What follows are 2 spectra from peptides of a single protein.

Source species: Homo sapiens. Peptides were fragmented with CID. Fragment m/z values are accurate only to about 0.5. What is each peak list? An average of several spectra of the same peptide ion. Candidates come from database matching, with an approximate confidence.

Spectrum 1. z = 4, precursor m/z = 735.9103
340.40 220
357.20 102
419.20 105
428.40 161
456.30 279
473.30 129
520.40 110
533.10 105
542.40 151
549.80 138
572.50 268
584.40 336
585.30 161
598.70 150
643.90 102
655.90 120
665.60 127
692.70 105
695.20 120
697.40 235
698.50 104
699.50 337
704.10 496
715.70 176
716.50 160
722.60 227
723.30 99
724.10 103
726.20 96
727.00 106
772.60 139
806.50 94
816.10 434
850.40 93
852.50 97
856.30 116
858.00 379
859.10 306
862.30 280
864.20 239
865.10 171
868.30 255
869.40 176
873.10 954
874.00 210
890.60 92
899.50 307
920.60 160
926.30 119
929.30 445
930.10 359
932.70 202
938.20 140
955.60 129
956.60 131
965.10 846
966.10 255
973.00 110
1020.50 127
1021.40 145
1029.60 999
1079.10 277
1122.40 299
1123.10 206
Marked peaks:
* 357.20 = y3 +PLK
* 520.40 = y4 +Y
* 868.30 = y7 +GKY
* 572.50 = y9²⁺ +FK
* 772.60 = y13²⁺
* 816.10 = y14²⁺ +S
* 873.10 = y15²⁺ +N
* 965.10 = y17²⁺ +AL
* 1029.60 = y18²⁺ +E
* 1079.10 = y19²⁺ +V
* 456.30 = b4
* 584.40 = b5 +K
* 697.40 = b6 +L
* 542.40 = b10²⁺
* 655.90 = b12²⁺ +LN
* 699.50 = b13²⁺ +S
* 806.50 = b15²⁺ +LT
* 899.50 = b17²⁺ +GE
* 973.00 = b18²⁺ +F
* 929.30 = y16²⁺ or y25³⁺
* 585.30 = b5 13C
* 698.50 = b6 13C
* 869.40 = y7 13C
Rank 1: RAVEKLSVEALNSLTGEFKGKYYPLK (near certain)

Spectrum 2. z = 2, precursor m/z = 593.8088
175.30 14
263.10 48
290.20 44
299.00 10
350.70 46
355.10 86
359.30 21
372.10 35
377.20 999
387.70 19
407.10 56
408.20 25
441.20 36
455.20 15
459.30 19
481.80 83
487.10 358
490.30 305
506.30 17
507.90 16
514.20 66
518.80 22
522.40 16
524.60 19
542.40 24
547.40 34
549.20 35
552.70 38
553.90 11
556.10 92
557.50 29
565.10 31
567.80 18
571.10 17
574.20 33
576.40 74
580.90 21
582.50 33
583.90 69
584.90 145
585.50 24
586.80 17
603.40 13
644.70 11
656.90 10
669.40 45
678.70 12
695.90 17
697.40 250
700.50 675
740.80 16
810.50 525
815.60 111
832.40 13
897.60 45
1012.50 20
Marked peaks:
* 290.20 = y2 +DR
* 377.20 = y3 +S
* 490.30 = y4 +I
* 700.50 = y6 +PI
* 350.70 = y6²⁺
* 815.60 = y7 +D
* 481.80 = y8²⁺ +F
* 372.10 = b3 +E[Glu->pyro-Glu]LF
* 487.10 = b4 +D
* 697.40 = b6 +PI
* 810.50 = b7 +I
* 897.60 = b8 +S
* 359.30 = y3-H2O
* 355.10 = b3-NH3
* 669.40 = a6
* 584.90 = parent-H2O²⁺
Rank 1: E[Glu->pyro-Glu]LFDPIISDR (near certain)

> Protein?
Creatine kinase M-type (CKM, P06732).

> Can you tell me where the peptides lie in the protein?
ELFDPIISDR (87-96), RAVEKLSVEALNSLTGEFKGKYYPLK (152-177).

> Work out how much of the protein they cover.
9% of the protein: 36 of 381 residues.